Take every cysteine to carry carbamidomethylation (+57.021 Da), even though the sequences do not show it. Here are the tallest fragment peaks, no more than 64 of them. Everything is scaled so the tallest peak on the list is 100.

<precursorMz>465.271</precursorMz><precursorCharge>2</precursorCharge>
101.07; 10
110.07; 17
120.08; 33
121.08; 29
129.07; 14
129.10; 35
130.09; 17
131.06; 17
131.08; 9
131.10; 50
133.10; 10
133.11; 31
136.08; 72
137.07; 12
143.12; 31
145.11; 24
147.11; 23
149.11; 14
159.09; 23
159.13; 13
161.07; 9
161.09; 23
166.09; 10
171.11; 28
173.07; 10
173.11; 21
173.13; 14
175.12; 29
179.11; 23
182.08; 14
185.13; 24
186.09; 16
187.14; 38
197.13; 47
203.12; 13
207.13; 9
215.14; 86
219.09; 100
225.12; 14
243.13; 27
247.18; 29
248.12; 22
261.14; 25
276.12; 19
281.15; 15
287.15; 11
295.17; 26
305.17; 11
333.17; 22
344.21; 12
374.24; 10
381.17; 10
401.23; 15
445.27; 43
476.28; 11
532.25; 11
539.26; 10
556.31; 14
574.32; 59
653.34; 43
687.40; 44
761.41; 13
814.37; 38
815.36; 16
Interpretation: EIIEANLK
Probability: 98%
PTMs: none; Bond coverage: 5 of 7; Protein: Thioredoxin reductase (LOC112276002, A9U311); Species: Physcomitrium patens; Measured neutral mass: 928.527 Da; Order not shown by the fragments: E1-I2, N6-L7
Identified fragments:
mz,ion
215.14,a2
574.32,y5
687.40,y6
445.27,y4
129.10,y1-H2O
243.13,b2
147.11,y1
130.09,y1-NH3
556.31,y5-H2O
225.12,b2-H2O
344.21,y6++
374.24,y3

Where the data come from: The sample derives from Physcomitrium patens. Enzyme: trypsin. Data were collected with HCD fragmentation on Q Exactive.